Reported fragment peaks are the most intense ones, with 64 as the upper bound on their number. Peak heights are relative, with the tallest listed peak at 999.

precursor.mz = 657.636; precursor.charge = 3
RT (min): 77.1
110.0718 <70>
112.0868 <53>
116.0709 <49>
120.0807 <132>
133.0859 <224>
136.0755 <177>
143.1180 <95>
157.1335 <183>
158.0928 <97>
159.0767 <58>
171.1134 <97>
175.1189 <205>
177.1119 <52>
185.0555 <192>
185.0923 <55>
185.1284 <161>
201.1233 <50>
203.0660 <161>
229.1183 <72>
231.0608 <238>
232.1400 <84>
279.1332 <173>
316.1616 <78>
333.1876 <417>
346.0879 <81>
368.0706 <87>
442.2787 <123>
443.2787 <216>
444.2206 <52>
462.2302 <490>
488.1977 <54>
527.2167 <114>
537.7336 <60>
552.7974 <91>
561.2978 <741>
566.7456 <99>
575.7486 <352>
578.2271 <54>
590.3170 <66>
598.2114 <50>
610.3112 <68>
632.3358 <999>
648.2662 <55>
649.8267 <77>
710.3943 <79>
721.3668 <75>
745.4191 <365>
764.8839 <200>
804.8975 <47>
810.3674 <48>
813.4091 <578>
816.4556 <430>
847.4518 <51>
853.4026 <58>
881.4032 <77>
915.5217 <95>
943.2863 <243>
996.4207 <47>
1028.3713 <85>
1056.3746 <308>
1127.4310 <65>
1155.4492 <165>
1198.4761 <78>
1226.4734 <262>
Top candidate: DDDPSFDELVALAVETGR and a sodium ion in place of a proton (+21.982 Da), position not fixed by the fragments (probable)
Ion assignments:
112.0868 → imm R-NH3
120.0807 → imm F
143.1180 → int. VA-CO
157.1335 → int. AL-CO
158.0928 → y1-NH3+
159.0767 → int. TG
171.1134 → int. VA
175.1189 → y1+
185.0923 → int. PS
185.1284 → int. AL
201.1233 → int. VE-CO
203.0660 → a2+
229.1183 → int. VE
231.0608 → b2+
232.1400 → y2+
316.1616 → y3-NH3+
333.1876 → y3+
346.0879 → b3+
444.2206 → y4-H2O+
462.2302 → y4+
561.2978 → y5+
590.3170 → y11++
598.2114 → int. PSFDE[+21.9819]
632.3358 → y6+
721.3668 → y13++
745.4191 → y7+
764.8839 → y14++
804.8975 → y15-NH3++
813.4091 → y15++
816.4556 → y8+
915.5217 → y9+
943.2863 → b8+
1056.3746 → b9+
1155.4492 → b10+
1226.4734 → b11+

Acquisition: The digestion used trypsin. Instrument and fragmentation method: Q Exactive HF, HCD.